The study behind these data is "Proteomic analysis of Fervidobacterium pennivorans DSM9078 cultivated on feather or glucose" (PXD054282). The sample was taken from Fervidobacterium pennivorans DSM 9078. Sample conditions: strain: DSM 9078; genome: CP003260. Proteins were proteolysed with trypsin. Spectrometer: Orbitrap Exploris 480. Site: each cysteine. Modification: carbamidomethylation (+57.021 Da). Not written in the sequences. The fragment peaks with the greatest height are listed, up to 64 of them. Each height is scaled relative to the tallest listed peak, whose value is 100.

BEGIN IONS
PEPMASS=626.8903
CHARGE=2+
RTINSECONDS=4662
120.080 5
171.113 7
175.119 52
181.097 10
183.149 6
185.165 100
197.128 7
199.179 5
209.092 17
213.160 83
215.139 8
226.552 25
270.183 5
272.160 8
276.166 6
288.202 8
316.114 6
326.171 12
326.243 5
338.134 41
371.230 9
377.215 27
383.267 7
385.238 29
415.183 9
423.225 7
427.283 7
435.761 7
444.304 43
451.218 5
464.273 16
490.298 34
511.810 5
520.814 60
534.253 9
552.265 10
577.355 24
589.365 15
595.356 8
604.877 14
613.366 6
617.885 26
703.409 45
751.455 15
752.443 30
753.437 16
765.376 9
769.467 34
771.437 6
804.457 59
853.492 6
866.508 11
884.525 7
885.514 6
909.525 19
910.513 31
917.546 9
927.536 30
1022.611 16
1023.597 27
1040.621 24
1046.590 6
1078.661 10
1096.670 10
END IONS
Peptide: VIIGTPIDLRR
Conf.: very high
Mods: none
Elemental formula: C56H101N17O15
Intensity explained: 60%
Cleavages seen: 7 of 10
Organism: Fervidobacterium pennivorans
Observed mass: 1251.766 Da
Specificity: one end was not made by the enzyme
Order taken from the database: P6-D8, L9-R10
Assignments:
171.113	int. IG
175.119	y1
185.165	a2
213.160	b2
272.160	int. IGT
326.171	int. PID
326.243	b3
383.267	b4
385.238	y6++
435.761	y7++
444.304	y3
464.273	y8++
511.810	y9-H2O++
520.814	y9++
577.355	y10++
595.356	int. PIDLR
617.885	p-H2O++
751.455	y6-H2O
752.443	y6-NH3
769.467	y6
853.492	y7-NH3
909.525	y8-H2O
910.513	y8-NH3
927.536	y8
1022.611	y9-H2O
1023.597	y9-NH3
1040.621	y9
1078.661	b10